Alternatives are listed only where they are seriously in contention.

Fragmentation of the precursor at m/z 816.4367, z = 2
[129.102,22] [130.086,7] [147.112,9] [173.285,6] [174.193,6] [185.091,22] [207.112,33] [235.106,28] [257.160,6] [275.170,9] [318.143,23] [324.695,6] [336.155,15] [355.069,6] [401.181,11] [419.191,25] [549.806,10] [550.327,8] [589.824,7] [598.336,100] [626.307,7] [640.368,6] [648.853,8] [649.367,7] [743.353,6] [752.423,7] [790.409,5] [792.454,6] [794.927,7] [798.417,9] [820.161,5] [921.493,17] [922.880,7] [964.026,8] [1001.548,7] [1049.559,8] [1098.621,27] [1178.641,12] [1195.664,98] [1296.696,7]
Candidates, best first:
1. SFTTPPNLKELEQK [99%]
Mods: none; Formula: C73H118N18O24; Mass error: +1.4 ppm; Bond coverage: 7 of 13; Protein match: ClpC (BATR1942_19040, A0ABN3ZFB9); Organism: Bacillus atrophaeus
Identified fragments: 147.112 -> y1, 275.170 -> y2, 1001.548 -> y8, 1098.621 -> y9, 549.806 -> y9 2+, 1195.664 -> y10, 598.336 -> y10 2+, 1296.696 -> y11, 648.853 -> y11 2+, 235.106 -> b2, 336.155 -> b3, 129.102 -> y1-H2O, 130.086 -> y1-NH3, 257.160 -> y2-H2O, 1178.641 -> y10-NH3, 589.824 -> y10-NH3 2+, 318.143 -> b3-H2O, 419.191 -> b4-H2O, 207.112 -> a2

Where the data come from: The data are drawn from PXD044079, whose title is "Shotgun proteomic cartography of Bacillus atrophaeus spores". Source organism: Bacillus atrophaeus ATCC 9372. Conditions of this sample: strain: ATCC 9372; material: spores; extract: SDS-PAGE single band, trypsin digest. Cleavage enzyme: trypsin. Note that the instrument was Q Exactive HF.